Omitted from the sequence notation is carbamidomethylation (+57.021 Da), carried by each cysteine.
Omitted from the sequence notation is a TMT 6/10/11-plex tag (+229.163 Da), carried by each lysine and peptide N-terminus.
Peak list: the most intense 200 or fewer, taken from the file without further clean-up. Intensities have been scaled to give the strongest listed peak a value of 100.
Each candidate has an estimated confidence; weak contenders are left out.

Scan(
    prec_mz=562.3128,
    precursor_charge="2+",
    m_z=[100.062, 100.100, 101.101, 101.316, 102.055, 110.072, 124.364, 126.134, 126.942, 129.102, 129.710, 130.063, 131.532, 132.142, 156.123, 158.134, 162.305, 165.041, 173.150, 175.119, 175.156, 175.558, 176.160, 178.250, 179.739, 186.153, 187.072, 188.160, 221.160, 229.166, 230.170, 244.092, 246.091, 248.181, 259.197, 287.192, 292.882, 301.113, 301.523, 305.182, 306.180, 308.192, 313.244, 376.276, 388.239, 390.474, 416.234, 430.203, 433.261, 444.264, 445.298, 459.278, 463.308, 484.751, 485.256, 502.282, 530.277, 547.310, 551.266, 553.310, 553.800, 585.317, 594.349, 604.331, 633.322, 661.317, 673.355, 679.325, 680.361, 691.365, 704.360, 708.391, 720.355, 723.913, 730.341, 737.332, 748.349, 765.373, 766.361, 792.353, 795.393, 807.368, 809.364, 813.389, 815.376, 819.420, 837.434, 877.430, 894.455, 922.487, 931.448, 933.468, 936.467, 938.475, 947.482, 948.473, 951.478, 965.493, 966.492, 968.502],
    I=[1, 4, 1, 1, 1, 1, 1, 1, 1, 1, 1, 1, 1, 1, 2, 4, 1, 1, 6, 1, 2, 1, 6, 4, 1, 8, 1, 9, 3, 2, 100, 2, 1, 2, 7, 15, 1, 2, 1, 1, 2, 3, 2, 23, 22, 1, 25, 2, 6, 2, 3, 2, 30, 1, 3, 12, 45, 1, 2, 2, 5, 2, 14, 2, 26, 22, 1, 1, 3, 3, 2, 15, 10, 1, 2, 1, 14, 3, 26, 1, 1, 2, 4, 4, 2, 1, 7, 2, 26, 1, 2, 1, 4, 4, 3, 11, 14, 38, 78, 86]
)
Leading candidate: GEAGM(+15.99)GK, medium, 80% / other, very low, 20%
Observed mass: 1122.611 Da
Assignments: 376.276 is y1; 708.391 is y5; 837.434 is y6; 287.192 is b1; 416.234 is b2; 748.349 is b6; 691.365 is y5-NH3; 819.420 is y6-H2O; 730.341 is b6-H2O; 259.197 is a1; 388.239 is a2; 459.278 is a3; 720.355 is a6; 553.310 is prec-H2O 2+; 553.800 is prec-NH3 2+; 102.055 is imm. E; 230.170 is tag ion; 126.134 is reporter ion

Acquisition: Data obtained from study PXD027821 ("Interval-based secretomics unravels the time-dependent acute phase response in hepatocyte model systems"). Sample organism: Homo sapiens. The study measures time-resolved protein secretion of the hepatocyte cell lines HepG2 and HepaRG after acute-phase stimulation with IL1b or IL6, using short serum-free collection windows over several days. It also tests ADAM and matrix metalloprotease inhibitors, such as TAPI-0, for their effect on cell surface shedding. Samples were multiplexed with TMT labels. Sample details: material: secretome (cell culture supernatant). The protease here was trypsin. MS/MS acquired on Q Exactive.